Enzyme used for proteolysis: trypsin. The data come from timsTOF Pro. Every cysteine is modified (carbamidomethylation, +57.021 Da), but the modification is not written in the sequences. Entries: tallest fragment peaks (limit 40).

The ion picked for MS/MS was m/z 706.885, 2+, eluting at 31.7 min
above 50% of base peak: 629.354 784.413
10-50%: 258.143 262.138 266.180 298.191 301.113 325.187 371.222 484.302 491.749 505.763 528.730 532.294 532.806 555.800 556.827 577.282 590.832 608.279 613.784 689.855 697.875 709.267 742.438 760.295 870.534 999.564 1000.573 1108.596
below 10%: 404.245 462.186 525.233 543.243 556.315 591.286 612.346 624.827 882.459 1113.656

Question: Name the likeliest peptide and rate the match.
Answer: DGQLEKLPQVSAK, almost certain, 99%

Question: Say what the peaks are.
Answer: 258.143 int EK, 301.113 b3+, 325.187 int PQV, 371.222 int LEK, 404.245 y4+, 525.233 b5-H2O+, 532.294 y5+, 543.243 b5+, 556.827 y10++, 612.346 y11-NH3++, 624.827 b12-H2O++, 629.354 y6+, 697.875 parent-H2O++, 742.438 y7+, 784.413 b7+, 870.534 y8+, 999.564 y9+, 1108.596 b10+